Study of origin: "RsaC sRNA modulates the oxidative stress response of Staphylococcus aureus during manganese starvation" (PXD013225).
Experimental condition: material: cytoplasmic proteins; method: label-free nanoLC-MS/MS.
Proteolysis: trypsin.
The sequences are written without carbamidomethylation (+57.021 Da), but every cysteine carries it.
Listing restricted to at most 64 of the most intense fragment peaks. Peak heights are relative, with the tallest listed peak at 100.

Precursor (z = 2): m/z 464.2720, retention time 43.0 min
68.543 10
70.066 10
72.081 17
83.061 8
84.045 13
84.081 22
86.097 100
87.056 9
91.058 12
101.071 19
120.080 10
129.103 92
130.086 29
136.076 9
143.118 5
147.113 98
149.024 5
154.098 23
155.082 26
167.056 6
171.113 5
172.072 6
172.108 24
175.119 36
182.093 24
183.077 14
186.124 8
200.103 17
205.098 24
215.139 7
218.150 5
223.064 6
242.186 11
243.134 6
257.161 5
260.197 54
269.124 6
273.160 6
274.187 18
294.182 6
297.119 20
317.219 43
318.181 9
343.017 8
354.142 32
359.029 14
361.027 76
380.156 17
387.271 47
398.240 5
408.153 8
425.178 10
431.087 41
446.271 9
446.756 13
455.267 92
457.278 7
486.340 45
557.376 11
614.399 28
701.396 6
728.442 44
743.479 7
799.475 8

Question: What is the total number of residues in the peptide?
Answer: 9 amino acid residues.

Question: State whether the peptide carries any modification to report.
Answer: No reportable modification.

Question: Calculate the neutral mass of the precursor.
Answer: Subtract 1.00728 from the m/z and multiply the result by 2: 926.529 Da.

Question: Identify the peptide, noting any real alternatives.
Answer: QANGAVLVR
Estimated confidence: near certain

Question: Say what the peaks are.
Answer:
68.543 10 n/a
70.066 10 n/a
72.081 17 immonium V
83.061 8 n/a
84.045 13 immonium Q-NH3
84.081 22 n/a
86.097 100 immonium L/I
87.056 9 immonium N
91.058 12 n/a
101.071 19 a1
120.080 10 n/a
129.103 92 n/a
130.086 29 n/a
136.076 9 n/a
143.118 5 int AV-CO
147.113 98 n/a
149.024 5 n/a
154.098 23 n/a
155.082 26 n/a
167.056 6 n/a
171.113 5 int AV
172.072 6 int NG
172.108 24 a2
175.119 36 y1
182.093 24 b2-H2O
183.077 14 b2-NH3
186.124 8 n/a
200.103 17 b2
205.098 24 n/a
215.139 7 n/a
218.150 5 n/a
223.064 6 n/a
242.186 11 n/a
243.134 6 n/a
257.161 5 y2-NH3
260.197 54 n/a
269.124 6 n/a
273.160 6 n/a
274.187 18 y2
294.182 6 n/a
297.119 20 b3-NH3
317.219 43 n/a
318.181 9 n/a
343.017 8 n/a
354.142 32 b4-NH3
359.029 14 n/a
361.027 76 n/a
380.156 17 n/a
387.271 47 y3
398.240 5 n/a
408.153 8 n/a
425.178 10 b5-NH3
431.087 41 n/a
446.271 9 n/a
446.756 13 n/a
455.267 92 precursor-H2O++
457.278 7 n/a
486.340 45 y4
557.376 11 y5
614.399 28 y6
701.396 6 n/a
728.442 44 y7
743.479 7 n/a
799.475 8 y8

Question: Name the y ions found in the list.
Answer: y1, y2, y3, y4, y5, y6, y7 and y8.